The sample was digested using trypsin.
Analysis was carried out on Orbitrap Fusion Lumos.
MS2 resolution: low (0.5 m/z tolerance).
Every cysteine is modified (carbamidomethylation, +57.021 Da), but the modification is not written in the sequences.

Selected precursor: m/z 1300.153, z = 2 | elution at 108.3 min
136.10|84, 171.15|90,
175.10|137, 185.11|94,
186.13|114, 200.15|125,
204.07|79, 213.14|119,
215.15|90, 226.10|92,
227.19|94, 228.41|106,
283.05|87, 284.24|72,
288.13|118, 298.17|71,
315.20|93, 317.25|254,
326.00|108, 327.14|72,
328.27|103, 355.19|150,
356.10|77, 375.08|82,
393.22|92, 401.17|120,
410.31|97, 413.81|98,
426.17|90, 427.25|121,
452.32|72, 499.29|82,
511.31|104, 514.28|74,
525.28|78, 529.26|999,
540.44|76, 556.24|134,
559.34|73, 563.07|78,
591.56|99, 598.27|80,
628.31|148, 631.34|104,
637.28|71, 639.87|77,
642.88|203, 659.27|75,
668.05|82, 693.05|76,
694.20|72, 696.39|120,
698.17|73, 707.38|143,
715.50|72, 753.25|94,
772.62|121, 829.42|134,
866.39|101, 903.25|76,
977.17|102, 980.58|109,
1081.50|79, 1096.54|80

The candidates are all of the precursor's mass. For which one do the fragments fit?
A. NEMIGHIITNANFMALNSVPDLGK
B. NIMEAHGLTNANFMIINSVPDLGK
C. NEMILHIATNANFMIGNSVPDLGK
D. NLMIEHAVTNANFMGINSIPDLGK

Option B: NIMEAHGLTNANFMIINSVPDLGK. Matched b and y fragment ions: 8 for A, 14 for B, 8 for C and 5 for D.

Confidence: 99%
Peak annotations: y5 529.26, y3 317.25, y6 628.31, y8 829.42, a2 200.15, b6 696.39, y2-H2O 186.13, y5-H2O 511.31, b8 866.39, b7 753.25, b10 1081.50, y2 204.07, b5 559.34